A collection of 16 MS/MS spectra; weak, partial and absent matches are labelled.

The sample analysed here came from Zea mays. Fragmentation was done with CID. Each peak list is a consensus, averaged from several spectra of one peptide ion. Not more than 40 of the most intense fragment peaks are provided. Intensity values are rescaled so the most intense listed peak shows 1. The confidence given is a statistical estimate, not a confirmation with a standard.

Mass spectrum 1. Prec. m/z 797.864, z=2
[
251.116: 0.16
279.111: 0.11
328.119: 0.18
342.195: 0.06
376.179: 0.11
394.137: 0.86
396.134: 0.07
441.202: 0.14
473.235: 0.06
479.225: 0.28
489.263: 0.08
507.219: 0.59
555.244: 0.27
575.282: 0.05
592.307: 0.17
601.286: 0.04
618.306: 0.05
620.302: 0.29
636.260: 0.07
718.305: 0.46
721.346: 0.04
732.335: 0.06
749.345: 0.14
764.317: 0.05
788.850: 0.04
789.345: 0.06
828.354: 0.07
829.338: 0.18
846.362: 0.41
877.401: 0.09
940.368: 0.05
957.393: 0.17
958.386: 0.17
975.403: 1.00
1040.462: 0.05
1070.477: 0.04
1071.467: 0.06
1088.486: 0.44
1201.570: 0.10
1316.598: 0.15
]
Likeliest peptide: MFDLIEQYNLN(deam)GH
Reliability: 99%
PTMs: deamidation on N11
Backbone bonds with an ion: 10 of 12
Organism: Zea mays
Fragment matches:
y8 975.40
b3 394.14
b4 507.22
y6 718.31
y9 1088.49
y7 846.36
b5 620.30
a4 479.23
y5 555.24
y7-NH3 829.34
y3 328.12
y8-NH3 958.39
a5 592.31
y8-H2O 957.39
a2 251.12
y11 1316.60
y4 441.20
b6 749.35
b2 279.11
int(FDL) 376.18
y10 1201.57
b7 877.40
int(FDLI) 489.26
y9-NH3 1071.47
prec-NH3 2+ 789.35
int(DLI) 342.20
y12 2+ 732.34
b8 1040.46
prec-H2O 2+ 788.85
a6 721.35
y10 2+ 601.29
y9-H2O 1070.48

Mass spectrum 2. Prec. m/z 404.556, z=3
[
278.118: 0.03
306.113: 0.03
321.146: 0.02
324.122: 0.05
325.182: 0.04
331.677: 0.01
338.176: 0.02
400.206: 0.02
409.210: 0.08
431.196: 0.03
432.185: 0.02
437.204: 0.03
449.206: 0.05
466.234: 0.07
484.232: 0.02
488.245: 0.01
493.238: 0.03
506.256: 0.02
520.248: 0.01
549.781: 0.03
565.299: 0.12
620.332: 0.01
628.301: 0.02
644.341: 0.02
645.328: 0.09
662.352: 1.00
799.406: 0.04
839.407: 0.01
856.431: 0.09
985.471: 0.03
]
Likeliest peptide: LLEGHPVQYR
Reliability: 99%
PTMs: none
Backbone bonds with an ion: 8 of 9
Fragment matches:
y5 662.35
y4 565.30
y7 856.43
y5-NH3 645.33
y3 466.23
int(EGH) 324.12
y3-NH3 449.21
y6 799.41
int(PVQ) 325.18
y8 2+ 493.24
y9 2+ 549.78
int(LEGH) 437.20
y8 985.47
int(EGH-H2O) 306.11
y8-H2O 2+ 484.23
y2-NH3 321.15
y2 338.18
y6 2+ 400.21
int(PVQY) 488.25
y5 2+ 331.68
y7-NH3 839.41

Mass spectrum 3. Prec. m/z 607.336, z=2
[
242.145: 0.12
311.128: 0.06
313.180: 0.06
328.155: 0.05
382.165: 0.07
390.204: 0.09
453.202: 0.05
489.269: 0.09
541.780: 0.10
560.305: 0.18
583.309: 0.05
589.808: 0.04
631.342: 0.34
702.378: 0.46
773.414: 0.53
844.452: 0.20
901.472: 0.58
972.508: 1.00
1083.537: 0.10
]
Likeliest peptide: LQAGAAAAAVGTGR
Reliability: 99%
PTMs: none
Backbone bonds with an ion: 9 of 13
Fragment matches:
y12 972.51
y11 901.47
y9 773.41
y8 702.38
y7 631.34
y10 844.45
y6 560.31
b2 242.15
y13-NH3 1083.54
y13-H2O 2+ 541.78
y5 489.27
y4 390.20
b3 313.18
int(QAGA) 328.16
b7 583.31

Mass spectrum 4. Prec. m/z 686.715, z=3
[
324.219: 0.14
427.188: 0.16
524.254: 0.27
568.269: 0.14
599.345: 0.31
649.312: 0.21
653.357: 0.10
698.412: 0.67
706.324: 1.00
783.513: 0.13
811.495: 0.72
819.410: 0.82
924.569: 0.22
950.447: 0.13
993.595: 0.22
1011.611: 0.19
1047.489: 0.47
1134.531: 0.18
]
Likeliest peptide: PILFQVLISPMLGGTTDQK
Reliability: 99%
PTMs: none
Backbone bonds with an ion: 10 of 18
Organism: Zea mays
Fragment matches:
y7 706.32
y8 819.41
b7 811.50
b6 698.41
y10 1047.49
b5 599.35
y10 2+ 524.25
b8 924.57
b9-H2O 993.60
y6 649.31
b9 1011.61
y11 1134.53
b3 324.22
y9 950.45

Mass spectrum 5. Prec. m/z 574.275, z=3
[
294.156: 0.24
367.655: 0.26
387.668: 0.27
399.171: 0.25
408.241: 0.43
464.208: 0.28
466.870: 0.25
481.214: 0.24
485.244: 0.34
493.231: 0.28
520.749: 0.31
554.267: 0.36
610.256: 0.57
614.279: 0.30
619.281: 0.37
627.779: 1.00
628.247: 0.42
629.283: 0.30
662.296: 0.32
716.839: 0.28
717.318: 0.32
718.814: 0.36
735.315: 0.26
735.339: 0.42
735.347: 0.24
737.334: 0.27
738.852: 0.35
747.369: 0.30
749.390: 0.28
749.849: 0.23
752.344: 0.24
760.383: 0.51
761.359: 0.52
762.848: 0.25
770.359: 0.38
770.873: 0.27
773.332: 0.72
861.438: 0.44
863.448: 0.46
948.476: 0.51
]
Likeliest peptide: LHSFC(cam)QSTGVHLTAY
Reliability: 90%
PTMs: carbamidomethylation on C5
Backbone bonds with an ion: 6 of 14
Fragment matches:
b11 2+ 627.78
b6 773.33
y11-NH3 2+ 610.26
b14-H2O 2+ 761.36
y7 760.38
y9 948.48
y8 861.44
b14 2+ 770.36
b11-NH3 2+ 619.28
b4 485.24
b14 2+ iso1 770.87
b8 2+ 481.21
int(GVH) 294.16

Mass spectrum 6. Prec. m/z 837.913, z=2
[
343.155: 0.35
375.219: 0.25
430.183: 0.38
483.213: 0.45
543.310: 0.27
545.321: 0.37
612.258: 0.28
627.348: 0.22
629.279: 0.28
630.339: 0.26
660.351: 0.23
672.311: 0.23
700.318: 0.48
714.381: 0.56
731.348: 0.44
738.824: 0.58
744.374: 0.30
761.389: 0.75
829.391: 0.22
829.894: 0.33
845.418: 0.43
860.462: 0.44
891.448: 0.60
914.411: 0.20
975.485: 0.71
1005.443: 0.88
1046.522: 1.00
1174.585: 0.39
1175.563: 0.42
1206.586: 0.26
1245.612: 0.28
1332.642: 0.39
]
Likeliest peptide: NVESAQADVTDGLDIK
Reliability: 99%
PTMs: none
Backbone bonds with an ion: 11 of 15
Fragment matches:
y10 1046.52
y7 761.39
y9 975.49
b7 700.32
b5-H2O 483.21
y8 860.46
y14 2+ 731.35
y13 1332.64
y11 1174.59
b4 430.18
y5 545.32
b3 343.16
prec-NH3 2+ iso1 829.89
y7-NH3 744.37
y12 1245.61
b6-NH3 612.26
b6 629.28
y3 375.22
y6 660.35
prec-NH3 2+ 829.39
b9 914.41

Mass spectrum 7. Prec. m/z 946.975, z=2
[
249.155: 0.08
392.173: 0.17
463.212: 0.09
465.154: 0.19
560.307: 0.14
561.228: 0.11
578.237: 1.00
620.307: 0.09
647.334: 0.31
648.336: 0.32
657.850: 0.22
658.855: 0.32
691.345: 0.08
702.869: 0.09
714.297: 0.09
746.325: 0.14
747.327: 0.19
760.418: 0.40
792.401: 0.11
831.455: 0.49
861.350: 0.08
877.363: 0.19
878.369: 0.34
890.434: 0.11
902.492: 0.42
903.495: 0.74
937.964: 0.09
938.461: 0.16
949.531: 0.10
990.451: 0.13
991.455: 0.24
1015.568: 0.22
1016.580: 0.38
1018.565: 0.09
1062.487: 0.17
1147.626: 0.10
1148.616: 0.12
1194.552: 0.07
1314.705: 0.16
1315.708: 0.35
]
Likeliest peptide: LYDADPAMLAALSN(deam)TGIR
Reliability: 90%
PTMs: deamidation on N14
Backbone bonds with an ion: 8 of 17
Fragment matches:
b5 578.24
y9 903.50
y10 1016.58
y13 1315.71
y6 648.34
b8 877.36
int(YDAD) 465.15
b3 392.17
prec-NH3 2+ 938.46
b7 746.33
b9 990.45
y11 iso1 1148.62
y17 2+ 890.43
y11 1147.63
prec-H2O 2+ 937.96
b4 463.21
a2 249.16

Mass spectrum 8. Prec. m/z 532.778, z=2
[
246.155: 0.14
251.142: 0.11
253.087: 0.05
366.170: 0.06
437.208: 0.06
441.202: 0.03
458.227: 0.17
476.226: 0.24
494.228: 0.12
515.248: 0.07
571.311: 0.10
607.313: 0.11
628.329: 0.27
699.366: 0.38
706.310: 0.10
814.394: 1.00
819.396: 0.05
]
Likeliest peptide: LHDAGLPDAR
Reliability: 99%
PTMs: none
Backbone bonds with an ion: 7 of 9
Fragment matches:
y8 814.39
y7 699.37
y6 628.33
y9 2+ 476.23
y4 458.23
y2 246.16
b5 494.23
b2 251.14
b6 607.31
y5 571.31
b3 366.17
b4 437.21
b8 819.40
int(HD) 253.09
y4-NH3 441.20

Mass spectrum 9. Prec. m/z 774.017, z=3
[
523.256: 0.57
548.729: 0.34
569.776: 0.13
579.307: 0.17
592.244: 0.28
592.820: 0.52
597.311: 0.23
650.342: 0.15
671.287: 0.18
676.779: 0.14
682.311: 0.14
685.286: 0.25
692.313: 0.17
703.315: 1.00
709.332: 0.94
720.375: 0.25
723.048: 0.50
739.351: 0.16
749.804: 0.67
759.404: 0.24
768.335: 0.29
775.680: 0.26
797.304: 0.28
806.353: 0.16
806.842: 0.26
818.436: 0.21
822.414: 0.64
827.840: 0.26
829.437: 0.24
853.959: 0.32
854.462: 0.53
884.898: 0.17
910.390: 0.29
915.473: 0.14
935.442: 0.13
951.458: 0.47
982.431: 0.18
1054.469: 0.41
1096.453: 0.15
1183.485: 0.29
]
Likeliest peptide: NNNHTSEIADSWELWNSFR
Reliability: 90%
PTMs: none
Backbone bonds with an ion: 8 of 18
Fragment matches:
y5 709.33
b13 2+ 749.80
y6 822.41
y4 523.26
y7 951.46
b10 2+ 548.73
b8 910.39
prec-NH3 3+ 768.34
b11 1183.49
b11 2+ 592.24
b7 797.30
b14 2+ iso1 806.84
b12 2+ 685.29
y5-NH3 692.31
b14 2+ 806.35
b10 1096.45

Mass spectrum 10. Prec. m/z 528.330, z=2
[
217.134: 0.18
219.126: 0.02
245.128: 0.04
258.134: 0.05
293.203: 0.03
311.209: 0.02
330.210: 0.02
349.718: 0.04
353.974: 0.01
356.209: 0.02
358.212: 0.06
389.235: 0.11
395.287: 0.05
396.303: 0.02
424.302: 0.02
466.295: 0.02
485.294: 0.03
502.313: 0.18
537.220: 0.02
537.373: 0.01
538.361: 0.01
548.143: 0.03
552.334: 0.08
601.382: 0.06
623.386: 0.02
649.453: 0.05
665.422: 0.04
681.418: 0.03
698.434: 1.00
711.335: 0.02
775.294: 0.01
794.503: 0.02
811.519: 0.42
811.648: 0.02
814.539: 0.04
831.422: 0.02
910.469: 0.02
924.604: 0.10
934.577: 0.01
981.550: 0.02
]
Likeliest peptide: MLLPVLLEK
Reliability: 99%
PTMs: none
Backbone bonds with an ion: 6 of 8
Fragment matches:
y6 698.43
y7 811.52
y4 502.31
a2 217.13
y3 389.24
y8 924.60
int(PVLLE) 552.33
y5 601.38
b3 358.21
b2 245.13
y6 2+ 349.72
y4-NH3 485.29
y6-NH3 681.42
int(LLE) 356.21
a3 330.21
y7-NH3 794.50

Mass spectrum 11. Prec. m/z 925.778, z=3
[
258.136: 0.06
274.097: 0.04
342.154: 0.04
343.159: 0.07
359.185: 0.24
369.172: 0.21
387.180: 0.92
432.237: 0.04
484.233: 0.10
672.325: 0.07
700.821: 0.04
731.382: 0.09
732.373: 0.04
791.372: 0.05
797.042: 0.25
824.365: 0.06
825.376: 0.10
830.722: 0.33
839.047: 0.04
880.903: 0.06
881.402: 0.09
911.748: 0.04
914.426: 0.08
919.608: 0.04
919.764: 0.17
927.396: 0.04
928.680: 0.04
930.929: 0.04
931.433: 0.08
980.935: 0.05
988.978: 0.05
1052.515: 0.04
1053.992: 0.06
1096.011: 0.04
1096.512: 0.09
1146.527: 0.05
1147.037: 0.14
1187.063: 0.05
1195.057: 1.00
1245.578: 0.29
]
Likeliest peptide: N(deam)GITPTSELTILEHDGDSYVAEIDGK
Reliability: 90%
PTMs: deamidation on N1
Backbone bonds with an ion: 10 of 25
Fragment matches:
y22 2+ 1195.06
b4 387.18
y23 3+ 830.72
y23 2+ 1245.58
a4 359.19
b4-H2O 369.17
prec-H2O 3+ 919.76
b5 484.23
y10 1096.51
y16 2+ iso1 881.40
y7 731.38
y17 2+ 931.43
b9 914.43
a3 258.14
y15 2+ 824.37
y16 2+ 880.90
y21 2+ 1146.53
y4 432.24
y20 2+ 1096.01
y7 iso1 732.37

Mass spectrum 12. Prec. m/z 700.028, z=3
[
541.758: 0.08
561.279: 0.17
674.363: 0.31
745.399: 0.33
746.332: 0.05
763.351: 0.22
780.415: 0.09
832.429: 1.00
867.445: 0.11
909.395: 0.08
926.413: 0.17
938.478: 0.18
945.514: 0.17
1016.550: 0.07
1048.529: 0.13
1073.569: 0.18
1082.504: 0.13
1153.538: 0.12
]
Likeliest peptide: LVGYNTDYVGAISAIEDGIK
Reliability: 90%
PTMs: none
Backbone bonds with an ion: 9 of 19
Fragment matches:
y8 832.43
y7 745.40
y6 674.36
b7 763.35
y11 1073.57
y5 561.28
b8 926.41
y9 945.51
b10 1082.50
b11 1153.54
b8-NH3 909.40
y10 1016.55
b7-NH3 746.33

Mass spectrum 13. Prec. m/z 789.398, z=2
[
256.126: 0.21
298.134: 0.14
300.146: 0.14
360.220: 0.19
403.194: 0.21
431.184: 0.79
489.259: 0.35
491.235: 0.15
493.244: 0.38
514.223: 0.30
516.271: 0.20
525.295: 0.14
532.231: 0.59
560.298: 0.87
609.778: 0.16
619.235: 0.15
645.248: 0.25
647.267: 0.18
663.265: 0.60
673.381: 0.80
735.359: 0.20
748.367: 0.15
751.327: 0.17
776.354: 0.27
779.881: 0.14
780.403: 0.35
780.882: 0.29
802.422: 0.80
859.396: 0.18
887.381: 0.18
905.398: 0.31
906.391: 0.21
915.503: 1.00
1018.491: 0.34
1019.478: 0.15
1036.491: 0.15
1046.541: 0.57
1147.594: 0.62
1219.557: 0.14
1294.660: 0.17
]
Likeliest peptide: PGEFTMLELAENVK
Reliability: 99%
PTMs: none
Backbone bonds with an ion: 9 of 13
Fragment matches:
y8 915.50
y5 560.30
y7 802.42
y6 673.38
b4 431.18
y10 1147.59
b6 663.27
b5 532.23
y9 1046.54
int(FTML) 493.24
y4 489.26
b9 1018.49
b8 905.40
b5-H2O 514.22
prec-NH3 2+ 780.88
b7 776.35
a3 256.13
a4 403.19
b8 iso1 906.39
y3 360.22
b8-H2O 887.38
y11 1294.66
a7 748.37
b9 iso1 1019.48

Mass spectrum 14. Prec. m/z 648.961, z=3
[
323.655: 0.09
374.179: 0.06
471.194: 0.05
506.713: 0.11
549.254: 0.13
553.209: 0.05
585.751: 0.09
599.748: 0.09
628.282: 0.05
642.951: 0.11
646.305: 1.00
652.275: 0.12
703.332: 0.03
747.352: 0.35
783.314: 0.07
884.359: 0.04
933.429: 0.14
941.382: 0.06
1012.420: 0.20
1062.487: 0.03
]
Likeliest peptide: PSC(cam)HAVMTGAWTPSATDR
Reliability: 99%
PTMs: carbamidomethylation on C3
Backbone bonds with an ion: 9 of 17
Fragment matches:
y6 646.31
y7 747.35
b10 1012.42
y8 933.43
y5 549.25
b6 652.28
prec-H2O 3+ 642.95
b10 2+ 506.71
y6 2+ 323.66
b11 2+ 599.75
b7 783.31
y7 2+ 374.18
b9 941.38
b9 2+ 471.19
b5 553.21
b8 884.36

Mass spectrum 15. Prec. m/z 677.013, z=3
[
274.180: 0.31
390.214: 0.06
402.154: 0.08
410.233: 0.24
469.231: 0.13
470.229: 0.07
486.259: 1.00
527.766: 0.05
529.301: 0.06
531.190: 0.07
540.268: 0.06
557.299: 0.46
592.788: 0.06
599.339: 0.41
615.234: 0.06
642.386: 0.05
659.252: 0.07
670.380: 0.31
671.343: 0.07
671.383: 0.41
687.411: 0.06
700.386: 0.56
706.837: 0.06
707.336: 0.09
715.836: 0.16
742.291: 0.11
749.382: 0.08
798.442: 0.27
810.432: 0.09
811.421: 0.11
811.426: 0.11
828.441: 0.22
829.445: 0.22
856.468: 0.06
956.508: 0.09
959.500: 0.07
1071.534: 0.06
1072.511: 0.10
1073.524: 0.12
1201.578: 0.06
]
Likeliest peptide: PAIQFIQGTDEQ(deam)TIPDVR
Reliability: 75%
Other possibilities: PAIQFIQ(deam)GTDEQTIPDVR (prob. 25%)
Fragment matches for the leading candidate:
y4 486.26
y6 700.39
b5 557.30
y5 599.34
b6 670.38
y2 274.18
b7 798.44
b4 410.23
y7 829.45
y4-NH3 469.23
y7-H2O 811.43
b9 956.51
int(QGTD) 402.15
y4-NH3 iso1 470.23
a5 529.30
b10 1071.53
b5-NH3 540.27
a6 642.39

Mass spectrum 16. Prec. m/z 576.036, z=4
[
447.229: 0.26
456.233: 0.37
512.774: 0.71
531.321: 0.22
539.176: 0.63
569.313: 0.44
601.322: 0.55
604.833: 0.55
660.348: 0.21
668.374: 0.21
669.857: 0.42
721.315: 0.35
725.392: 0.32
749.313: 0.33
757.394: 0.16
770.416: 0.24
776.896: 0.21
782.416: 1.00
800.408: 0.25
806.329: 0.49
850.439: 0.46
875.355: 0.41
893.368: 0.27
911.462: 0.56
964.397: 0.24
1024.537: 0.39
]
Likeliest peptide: NDHDGPIGSAEAILEGGHTGVVR
Reliability: 99%
PTMs: none
Backbone bonds with an ion: 13 of 22
Fragment matches:
y8 782.42
y10 2+ 512.77
b5 539.18
y9 911.46
y12 2+ 604.83
b8 806.33
y11 2+ 569.31
b9-H2O 875.36
y10 1024.54
y9 2+ 456.23
a7 721.32
b7 749.31
y7 725.39
b9 893.37
y9-H2O 2+ 447.23
b10 964.40
y5 531.32
y13-H2O 2+ 660.35
y6 668.37
y16 2+ 776.90